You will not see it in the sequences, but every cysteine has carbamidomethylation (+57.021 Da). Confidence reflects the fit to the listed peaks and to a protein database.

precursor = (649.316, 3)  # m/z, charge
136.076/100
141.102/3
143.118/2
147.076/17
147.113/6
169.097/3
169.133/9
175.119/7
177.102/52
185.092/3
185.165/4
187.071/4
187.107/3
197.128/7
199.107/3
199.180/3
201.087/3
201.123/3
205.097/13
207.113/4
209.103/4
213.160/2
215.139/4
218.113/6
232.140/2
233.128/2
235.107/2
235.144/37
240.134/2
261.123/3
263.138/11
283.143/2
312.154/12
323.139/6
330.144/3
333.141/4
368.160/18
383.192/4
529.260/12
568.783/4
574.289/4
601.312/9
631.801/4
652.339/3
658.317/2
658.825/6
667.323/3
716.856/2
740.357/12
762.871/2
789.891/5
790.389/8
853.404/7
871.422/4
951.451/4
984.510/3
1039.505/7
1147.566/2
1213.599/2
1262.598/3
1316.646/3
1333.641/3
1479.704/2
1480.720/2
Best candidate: GFYVYN[Deamidated]ADRTKTPVDAQ
Match confidence: 0.98
Modified residues: deamidation on N6; Molecular formula: C87H128N22O29; Cleavages seen: 8 of 16; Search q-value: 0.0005
Peak annotations:
m/z 136.076: imm Y
m/z 177.102: a2
m/z 235.144: YV-CO internal
m/z 368.160: b3
m/z 147.076: y1
m/z 205.097: b2
m/z 740.357: y13 2+
m/z 529.260: y5
m/z 312.154: PVD internal
m/z 263.138: YV internal
m/z 601.312: y11 2+
m/z 169.133: PV-CO internal
m/z 790.389: y14 2+ iso1
m/z 197.128: PV internal
m/z 218.113: y2
m/z 789.891: y14 2+
m/z 383.192: PVDA internal
m/z 333.141: y3
m/z 871.422: y15 2+
m/z 187.071: N[Deamidated]A internal
m/z 201.087: y2-NH3
m/z 199.107: TP internal
m/z 1480.720: y13 iso1
m/z 1479.704: y13

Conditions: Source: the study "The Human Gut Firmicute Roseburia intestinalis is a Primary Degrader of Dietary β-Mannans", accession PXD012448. The origin of the sample is Roseburia intestinalis L1-82. Sample details: strain: L1-82; genome: PRJNA30005; medium: YCFA with 0.5% glucose; time: mid-exponential phase. The protease used was trypsin. Acquisition: HCD on Q Exactive.